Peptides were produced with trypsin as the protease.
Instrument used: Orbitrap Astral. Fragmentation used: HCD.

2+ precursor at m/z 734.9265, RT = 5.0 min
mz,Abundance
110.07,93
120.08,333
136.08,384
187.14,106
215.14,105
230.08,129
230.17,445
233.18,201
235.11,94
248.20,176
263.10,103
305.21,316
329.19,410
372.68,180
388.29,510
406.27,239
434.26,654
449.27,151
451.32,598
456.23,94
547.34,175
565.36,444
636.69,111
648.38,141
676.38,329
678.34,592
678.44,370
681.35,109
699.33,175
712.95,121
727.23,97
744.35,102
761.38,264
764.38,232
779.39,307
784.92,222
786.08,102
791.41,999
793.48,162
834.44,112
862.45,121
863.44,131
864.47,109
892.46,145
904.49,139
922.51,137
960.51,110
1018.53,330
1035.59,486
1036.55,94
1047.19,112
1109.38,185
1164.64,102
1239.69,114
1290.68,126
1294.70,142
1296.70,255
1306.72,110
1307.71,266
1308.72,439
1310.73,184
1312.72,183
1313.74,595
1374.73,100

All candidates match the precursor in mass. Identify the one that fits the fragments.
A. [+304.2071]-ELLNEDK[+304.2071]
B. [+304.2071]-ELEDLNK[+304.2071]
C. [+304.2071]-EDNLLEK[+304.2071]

Choice B, [+304.2071]-ELEDLNK[+304.2071].

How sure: 99%
Matched peaks: 305.21 -> intact tag | 406.27 -> a1 | 434.26 -> b1 | 451.32 -> y1 | 547.34 -> b2 | 565.36 -> y2 | 648.38 -> a3 | 676.38 -> b3 | 678.44 -> y3 | 791.41 -> b4 | 793.48 -> y4 | 904.49 -> b5 | 922.51 -> y5 | 1018.53 -> b6 | 1035.59 -> y6